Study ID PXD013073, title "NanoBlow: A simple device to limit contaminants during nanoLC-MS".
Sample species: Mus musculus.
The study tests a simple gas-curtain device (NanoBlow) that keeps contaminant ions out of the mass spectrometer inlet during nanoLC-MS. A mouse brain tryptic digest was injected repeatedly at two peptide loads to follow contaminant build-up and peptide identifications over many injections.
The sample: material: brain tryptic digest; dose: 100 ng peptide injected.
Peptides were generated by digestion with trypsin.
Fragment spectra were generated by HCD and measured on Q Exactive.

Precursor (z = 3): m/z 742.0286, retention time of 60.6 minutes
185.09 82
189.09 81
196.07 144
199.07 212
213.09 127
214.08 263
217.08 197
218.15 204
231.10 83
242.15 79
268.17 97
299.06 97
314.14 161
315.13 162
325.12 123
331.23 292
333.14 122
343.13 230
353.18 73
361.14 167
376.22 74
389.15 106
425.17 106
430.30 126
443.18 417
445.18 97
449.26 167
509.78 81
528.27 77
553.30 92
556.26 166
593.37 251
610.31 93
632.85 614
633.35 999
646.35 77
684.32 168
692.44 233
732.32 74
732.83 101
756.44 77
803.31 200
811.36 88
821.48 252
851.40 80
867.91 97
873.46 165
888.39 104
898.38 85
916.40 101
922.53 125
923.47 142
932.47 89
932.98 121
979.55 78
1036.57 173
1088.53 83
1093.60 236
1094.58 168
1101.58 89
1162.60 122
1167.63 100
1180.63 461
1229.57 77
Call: GSSEPDTEIQSGGGTEVYVLAK
How sure: 99%
Modifications: none | Calculated mass: 2223.0543 Da | Precursor error: +4.4 ppm | Intensity explained: 49% | Bond coverage: 14 of 21 | Precursor neutral mass: 2223.064 Da | Order taken from the database: G1-E4, P5-E8, A21-K22
Matched peaks:
m/z 218.15: y2
m/z 331.23: y3
m/z 430.30: y4
m/z 593.37: y5
m/z 692.44: y6
m/z 821.48: y7
m/z 922.53: y8
m/z 979.55: y9
m/z 1036.57: y10
m/z 1093.60: y11
m/z 1180.63: y12
m/z 932.47: y18^2+
m/z 361.14: b4
m/z 803.31: b8
m/z 916.40: b9
m/z 509.78: y10-H2O^2+
m/z 1162.60: y12-H2O
m/z 923.47: y18-H2O^2+
m/z 214.08: b3-H2O
m/z 343.13: b4-H2O
m/z 898.38: b9-H2O
m/z 333.14: a4
m/z 314.14: int. SEP
m/z 376.22: int. YVL
m/z 443.18: int. EPDT
m/z 556.26: int. PDTEI
m/z 684.32: int. PDTEIQ
m/z 932.98: y18^2+ M+1